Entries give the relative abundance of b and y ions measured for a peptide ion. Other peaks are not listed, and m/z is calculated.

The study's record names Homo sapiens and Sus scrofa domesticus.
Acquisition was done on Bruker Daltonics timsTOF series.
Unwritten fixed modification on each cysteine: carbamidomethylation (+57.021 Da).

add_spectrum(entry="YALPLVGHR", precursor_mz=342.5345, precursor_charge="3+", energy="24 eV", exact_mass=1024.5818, data=[(291.180,0.527,"y5(2+)"),(312.178,0.232,"y2"),(339.706,0.241,"y6(2+)"),(369.199,0.542,"y3"),(445.245,0.340,"b4"),(468.268,1.000,"y4"),(581.352,0.773,"y5"),(678.405,0.428,"y6")])

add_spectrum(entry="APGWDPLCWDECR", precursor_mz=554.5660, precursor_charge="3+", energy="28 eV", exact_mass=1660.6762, data=[(335.150,0.397,"y2"),(412.198,0.548,"b4"),(463.168,0.810,"y6(2+)"),(464.192,0.722,"y3"),(527.225,0.190,"b5"),(579.219,1.000,"y4"),(624.278,0.397,"b6"),(625.750,0.254,"y9(2+)"),(737.362,0.603,"b7"),(765.298,0.595,"y5"),(897.392,0.389,"b8"),(925.329,0.151,"y6")])

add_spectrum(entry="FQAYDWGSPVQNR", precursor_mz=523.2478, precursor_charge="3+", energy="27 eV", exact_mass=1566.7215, data=[(276.134,0.124,"b2"),(289.162,0.075,"y2"),(307.174,0.280,"y5(2+)"),(347.171,0.148,"b3"),(350.690,0.136,"y6(2+)"),(417.220,0.328,"y3"),(472.241,0.112,"y8(2+)"),(510.235,0.066,"b4"),(516.289,0.419,"y4"),(613.342,1.000,"y5"),(625.262,0.261,"b5"),(700.374,0.112,"y6"),(757.395,0.312,"y7"),(811.341,0.037,"b6"),(868.362,0.090,"b7"),(943.474,0.097,"y8"),(955.394,0.076,"b8"),(1058.501,0.102,"y9")])

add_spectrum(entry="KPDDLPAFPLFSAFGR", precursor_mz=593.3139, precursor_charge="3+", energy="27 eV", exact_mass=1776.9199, data=[(450.246,1.000,"y4"),(537.278,0.722,"y5"),(684.346,0.711,"y6"),(737.383,0.577,"b7"),(797.430,0.485,"y7"),(884.451,0.402,"b8"),(894.483,0.557,"y8")])

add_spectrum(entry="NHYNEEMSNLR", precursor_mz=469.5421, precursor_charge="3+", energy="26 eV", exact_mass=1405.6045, data=[(252.109,0.249,"b2"),(288.203,0.253,"y2"),(329.633,0.474,"b5(2+)"),(402.246,0.239,"y3"),(415.172,0.438,"b3"),(489.278,1.000,"y4"),(529.215,0.260,"b4"),(620.318,0.660,"y5"),(658.258,0.260,"b5"),(749.361,0.182,"y6"),(787.301,0.368,"b6"),(918.341,0.175,"b7")])